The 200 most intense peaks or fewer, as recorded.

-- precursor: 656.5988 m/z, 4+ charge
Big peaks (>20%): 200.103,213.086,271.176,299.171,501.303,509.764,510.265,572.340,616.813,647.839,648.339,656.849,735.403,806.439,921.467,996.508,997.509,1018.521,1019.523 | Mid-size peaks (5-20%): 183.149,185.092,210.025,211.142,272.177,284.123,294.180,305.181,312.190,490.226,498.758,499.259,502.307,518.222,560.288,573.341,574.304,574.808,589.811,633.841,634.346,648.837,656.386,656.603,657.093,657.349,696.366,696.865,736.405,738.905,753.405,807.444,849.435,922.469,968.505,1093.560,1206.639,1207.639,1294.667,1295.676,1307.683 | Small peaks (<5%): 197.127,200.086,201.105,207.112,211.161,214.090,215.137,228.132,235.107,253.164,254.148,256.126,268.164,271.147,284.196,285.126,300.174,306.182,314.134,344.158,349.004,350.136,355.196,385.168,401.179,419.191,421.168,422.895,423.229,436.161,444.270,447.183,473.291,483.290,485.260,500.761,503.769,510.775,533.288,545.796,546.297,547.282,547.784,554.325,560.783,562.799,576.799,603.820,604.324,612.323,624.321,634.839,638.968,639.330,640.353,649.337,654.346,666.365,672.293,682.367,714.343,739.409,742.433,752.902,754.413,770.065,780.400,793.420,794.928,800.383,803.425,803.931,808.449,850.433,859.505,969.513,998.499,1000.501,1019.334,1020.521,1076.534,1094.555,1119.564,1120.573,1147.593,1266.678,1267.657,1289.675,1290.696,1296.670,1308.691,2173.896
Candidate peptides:
1) AAGVPVKHVC[Carbamidomethyl]AGFPITPDAYAPVGTK (prob. 99%)
Mods: carbamidomethylation on C10; Molecular formula: C120H187N31O33S; Monoisotopic mass: 2622.3628 Da; Error: +1.2 ppm; Explained intensity: 59%; Bonds covered: 15 of 25; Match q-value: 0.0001; Residues whose order the peaks leave open: A1-G3, P5-V9, C10-A11, P22-V23, G24-K26
Labelled peaks: [(183.149, "internal PI-CO"), (185.092, "internal PD-CO"), (197.127, "internal VP"), (200.103, "b3"), (201.105, "b3 isotope"), (207.112, "internal AY-CO"), (211.142, "internal PI"), (213.086, "internal PD"), (214.090, "internal PD isotope"), (215.137, "internal IT"), (228.132, "internal AGV"), (235.107, "internal AY"), (254.148, "internal GVP"), (268.164, "internal APV"), (271.176, "a4"), (272.177, "a4 isotope"), (284.123, "internal PDA"), (285.126, "internal PDA isotope"), (294.180, "internal PIT-H2O"), (299.171, "b4"), (300.174, "b4 isotope"), (305.181, "y3"), (306.182, "y3 isotope"), (312.190, "internal PIT"), (314.134, "internal TPD"), (350.136, "internal DAY"), (355.196, "internal PVGT"), (421.168, "internal DAYA"), (436.161, "internal C[Carbamidomethyl]AGF"), (447.183, "internal PDAY"), (483.290, "y5-H2O"), (500.761, "y10-H2O²⁺"), (501.303, "y5"), (502.307, "y5 isotope"), (509.764, "y10²⁺"), (510.265, "y10²⁺ isotope"), (518.222, "internal PDAYA"), (545.796, "b11²⁺"), (546.297, "b11²⁺ isotope"), (554.325, "y6-H2O"), (560.288, "y11²⁺"), (572.340, "y6"), (573.341, "y6 isotope"), (574.304, "b12²⁺"), (574.808, "b12²⁺ isotope"), (639.330, "b13-NH3²⁺"), (647.839, "b13²⁺"), (648.339, "b13²⁺ isotope"), (648.837, "b13²⁺ 2nd isotope"), (649.337, "b13²⁺ 3rd isotope"), (696.366, "b14²⁺"), (696.865, "b14²⁺ isotope"), (735.403, "y7"), (736.405, "y7 isotope"), (742.433, "b8-H2O"), (752.902, "b15²⁺"), (753.405, "b15²⁺ isotope"), (803.425, "b16²⁺"), (803.931, "b16²⁺ isotope"), (806.439, "y8"), (807.444, "y8 isotope"), (808.449, "y8 2nd isotope"), (859.505, "b9"), (921.467, "y9"), (922.469, "y9 isotope"), (1000.501, "y10-H2O"), (1018.521, "y10"), (1019.523, "y10 isotope"), (1020.521, "y10 2nd isotope"), (1119.564, "y11"), (1120.573, "y11 isotope"), (1147.593, "b12"), (1266.678, "a13"), (1267.657, "y25-H2O²⁺"), (1294.667, "b13"), (1295.676, "b13 isotope"), (1296.670, "b13 2nd isotope")]

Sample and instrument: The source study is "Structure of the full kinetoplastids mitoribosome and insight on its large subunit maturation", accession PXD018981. The study covers Leishmania tarentolae and Trypanosoma cruzi cruzi. Proteolysis: trypsin. What were the spectra measured on? Q Exactive.